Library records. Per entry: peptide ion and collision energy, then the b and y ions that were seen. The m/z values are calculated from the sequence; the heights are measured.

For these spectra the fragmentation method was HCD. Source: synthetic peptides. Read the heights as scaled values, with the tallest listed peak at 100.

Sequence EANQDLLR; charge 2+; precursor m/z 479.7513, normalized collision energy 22
BEGIN PEAKS
- 175.119  78 = y1
- 201.087  19 = b2
- 288.203  79 = y2
- 315.130  5 = b3
- 322.690  8 = y5++
- 379.711  58 = y6++
- 401.287  46 = y3
- 415.230  9 = y7++
- 443.188  3 = b4
- 516.314  100 = y4
- 558.215  2 = b5
- 644.373  38 = y5
- 671.299  2 = b6
- 758.416  45 = y6
- 784.384  1 = b7
- 829.453  4 = y7
END PEAKS

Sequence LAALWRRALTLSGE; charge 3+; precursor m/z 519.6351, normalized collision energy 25
BEGIN PEAKS
- 148.060  35 = y1
- 185.128  9 = b2
- 205.082  38 = y2
- 256.166  1 = b3
- 292.114  9 = y3
- 526.330  2 = b9++
- 576.854  9 = b10++
- 594.828  2 = y10++
- 633.396  45 = b11++
- 651.370  3 = y11++
- 676.912  100 = b12++
- 686.888  44 = y12++
- 705.422  90 = b13++
- 722.407  26 = y13++
END PEAKS

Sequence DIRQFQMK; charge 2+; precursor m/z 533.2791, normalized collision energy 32
BEGIN PEAKS
- 147.113  43 = y1
- 229.118  6 = b2
- 278.153  37 = y2
- 330.677  5 = b5++
- 385.219  10 = b3
- 394.706  6 = b6++
- 406.212  3 = y3
- 419.224  7 = y6++
- 475.766  100 = y7++
- 513.278  14 = b4
- 553.280  3 = y4
- 660.346  30 = b5
- 681.339  4 = y5
- 788.405  74 = b6
- 837.440  6 = y6
- 919.445  24 = b7
END PEAKS

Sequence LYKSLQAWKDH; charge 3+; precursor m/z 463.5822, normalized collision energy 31
BEGIN PEAKS
- 156.077  100 = y1
- 200.103  2 = y3++
- 271.104  43 = y2
- 277.155  14 = b2
- 293.143  6 = y4++
- 328.661  9 = y5++
- 367.216  2 = b6++
- 392.690  6 = y6++
- 399.199  36 = y3
- 405.250  3 = b3
- 449.233  4 = y7++
- 492.282  7 = b4
- 492.749  26 = y8++
- 556.796  100 = y9++
- 585.278  40 = y4
- 605.366  5 = b5
- 617.335  2 = b10++
- 638.328  76 = y10++
- 656.315  44 = y5
- 733.424  3 = b6
- 784.374  12 = y6
- 804.461  3 = b7
- 897.458  10 = y7
- 984.490  30 = y8
END PEAKS

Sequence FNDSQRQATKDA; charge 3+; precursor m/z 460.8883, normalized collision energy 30
BEGIN PEAKS
- 205.082  14 = y2
- 262.119  21 = b2
- 333.177  19 = y3
- 377.146  6 = b3
- 395.214  8 = y7++
- 434.225  10 = y4
- 459.244  9 = y8++
- 502.760  35 = y9++
- 505.262  5 = y5
- 560.273  81 = y10++
- 617.295  100 = y11++
- 633.320  3 = y6
- 789.421  2 = y7
END PEAKS

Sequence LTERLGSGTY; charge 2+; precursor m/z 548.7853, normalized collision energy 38
BEGIN PEAKS
- 182.081  100 = y1
- 215.139  12 = b2
- 283.129  20 = y2
- 500.283  19 = b4
- 613.367  3 = b5
- 670.388  6 = b6
- 753.389  6 = y7
- 757.420  7 = b7
- 814.442  25 = b8
- 882.432  23 = y8
- 915.489  11 = b9
- 983.479  25 = y9
END PEAKS

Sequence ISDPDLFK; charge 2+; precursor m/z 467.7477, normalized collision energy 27
BEGIN PEAKS
- 147.113  3 = y1
- 201.123  23 = b2
- 294.181  10 = y2
- 310.176  3 = y5++
- 316.150  4 = b3
- 367.690  1 = y6++
- 407.265  10 = y3
- 413.203  1 = b4
- 522.292  3 = y4
- 528.230  6 = b5
- 619.345  100 = y5
- 734.372  40 = y6
- 821.404  98 = y7
END PEAKS